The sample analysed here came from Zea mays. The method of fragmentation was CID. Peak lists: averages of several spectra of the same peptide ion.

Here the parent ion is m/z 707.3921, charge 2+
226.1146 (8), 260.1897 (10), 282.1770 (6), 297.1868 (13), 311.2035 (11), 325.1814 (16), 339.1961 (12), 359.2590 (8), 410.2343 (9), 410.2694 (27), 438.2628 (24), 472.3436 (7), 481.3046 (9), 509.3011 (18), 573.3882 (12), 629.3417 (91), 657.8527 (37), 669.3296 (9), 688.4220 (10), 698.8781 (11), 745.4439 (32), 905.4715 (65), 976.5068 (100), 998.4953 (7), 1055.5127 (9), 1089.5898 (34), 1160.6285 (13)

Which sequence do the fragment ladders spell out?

Precursor neutral mass is 1412.770 Da (m/z 707.3921, charge state 2+).

Reading the y ions from the C-terminus, with water plus a proton (19.018) as the start:
y2 260.1897: +241.1719 = maybe K + L/I; order not shown
y3 359.2590: +99.0693 = V
y4 472.3436: +113.0846 = L/I
y5 573.3882: +101.0446 = T
y6 688.4220: +115.0338 = tentatively D
y7 745.4439: +57.0219 = G
y 905.4715: +160.0276 = maybe C + G; order not shown
y 976.5068: +71.0353 = A
y 1089.5898: +113.0830 = L/I
y 1160.6285: +71.0387 = A
Remaining mass between the last y ion and MH+: 253.15 = maybe P + R; order not shown

Take a proton (1.007) as the start and read the b series from the N-terminus:
b 325.1814: +324.1741 = a gap of unknown composition
b 438.2628: +113.0814 = L/I
b 509.3011: +71.0383 = A
b 669.3296: +160.0285 = maybe C + G; order not shown
b 1055.5127: +386.1831 = a gap of unknown composition
Whole peptide (MH+, less water) minus the last b ion: 340.25 = a gap of unknown composition

Putting the steps together: [253.15]ALA[160.0285]G[115.0338]TLV[241.1719]. This is not a full sequence. Leu and Ile weigh the same, so both are written L.

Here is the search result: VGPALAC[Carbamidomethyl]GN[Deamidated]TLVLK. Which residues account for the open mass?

Gap 253.15 -> VGP (253.143)
Gap 160.0285 -> C[Carbamidomethyl] (160.031)
Gap 115.0338 -> N[Deamidated] (115.027)
Gap 241.1719 -> LK (241.179)
Total: 1412.770 Da calculated, 1412.770 Da from the precursor.

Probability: 99%
Fragment matches: 260.19 y2, 359.26 y3, 472.34 y4, 573.39 y5, 688.42 y6, 745.44 y7, 905.47 y8, 976.51 y9, 1089.59 y10, 1160.63 y11, 629.34 y12²⁺, 657.85 y13²⁺, 325.18 b4, 438.26 b5, 509.30 b6, 669.33 b7, 1055.51 b11, 297.19 a4, 410.27 a5, 481.30 a6, 698.88 parent-NH3²⁺, 226.11 GPA internal, 282.18 PAL internal, 339.20 GPAL internal